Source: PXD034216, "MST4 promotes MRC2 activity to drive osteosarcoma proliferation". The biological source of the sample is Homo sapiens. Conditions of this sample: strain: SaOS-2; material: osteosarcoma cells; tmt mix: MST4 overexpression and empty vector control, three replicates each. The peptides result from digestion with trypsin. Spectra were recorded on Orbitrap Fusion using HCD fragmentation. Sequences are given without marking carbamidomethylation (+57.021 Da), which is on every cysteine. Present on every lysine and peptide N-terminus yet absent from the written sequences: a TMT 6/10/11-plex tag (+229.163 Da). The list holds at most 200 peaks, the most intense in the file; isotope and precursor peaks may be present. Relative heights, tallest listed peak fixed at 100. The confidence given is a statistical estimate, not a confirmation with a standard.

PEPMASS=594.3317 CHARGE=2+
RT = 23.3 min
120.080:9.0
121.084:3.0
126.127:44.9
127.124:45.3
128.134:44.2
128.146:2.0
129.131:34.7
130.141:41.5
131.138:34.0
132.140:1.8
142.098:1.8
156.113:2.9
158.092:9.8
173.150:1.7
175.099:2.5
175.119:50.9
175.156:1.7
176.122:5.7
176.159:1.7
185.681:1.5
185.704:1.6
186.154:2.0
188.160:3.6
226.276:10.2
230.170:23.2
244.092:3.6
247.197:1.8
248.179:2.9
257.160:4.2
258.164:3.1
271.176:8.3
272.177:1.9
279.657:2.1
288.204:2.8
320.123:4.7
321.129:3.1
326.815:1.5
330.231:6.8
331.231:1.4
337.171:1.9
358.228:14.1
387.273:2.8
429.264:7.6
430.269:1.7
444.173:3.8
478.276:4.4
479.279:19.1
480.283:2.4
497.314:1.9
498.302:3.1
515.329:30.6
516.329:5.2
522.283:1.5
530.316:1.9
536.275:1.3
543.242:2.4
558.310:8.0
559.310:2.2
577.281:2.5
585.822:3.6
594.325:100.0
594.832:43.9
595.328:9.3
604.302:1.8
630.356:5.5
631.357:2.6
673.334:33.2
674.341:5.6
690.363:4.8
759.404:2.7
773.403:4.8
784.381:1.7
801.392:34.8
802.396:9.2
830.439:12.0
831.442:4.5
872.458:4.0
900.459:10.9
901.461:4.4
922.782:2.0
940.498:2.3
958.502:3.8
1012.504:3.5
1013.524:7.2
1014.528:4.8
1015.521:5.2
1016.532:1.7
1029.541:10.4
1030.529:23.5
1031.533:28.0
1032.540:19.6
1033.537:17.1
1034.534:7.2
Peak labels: 126.127 reporter; 127.124 reporter; 128.134 reporter; 129.131 reporter; 130.141 reporter; 131.138 reporter; 132.140 reporter iso1; 158.092 y1-NH3; 175.119 y1; 176.122 y1 iso1; 230.170 tag ion; 244.092 internal DQ; 271.176 y2-NH3; 272.177 y2-NH3 iso1; 288.204 y2; 330.231 a1; 358.228 b1; 387.273 y3; 429.264 b2; 430.269 b2 iso1; 444.173 internal AEDQ; 498.302 y4-NH3; 515.329 y4; 516.329 y4 iso1; 530.316 a3; 558.310 b3; 559.310 b3 iso1; 585.822 precursor-NH3(2+); 630.356 y5; 631.357 y5 iso1; 673.334 b4; 674.341 b4 iso1; 759.404 y6; 801.392 b5; 802.396 b5 iso1; 830.439 y7; 831.442 y7 iso1; 900.459 b6; 901.461 b6 iso1
Suggested sequence: QAEDQVLR
Estimated probability: 0.99
Chemical formula: C47[13C]4H87N14[15N]O17
Precursor error: -1.7 ppm
Bond coverage: 7 of 7
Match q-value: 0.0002
From protein: [F-actin]-monooxygenase MICAL1 (MICAL1, Q8TDZ2)
Organism: Homo sapiens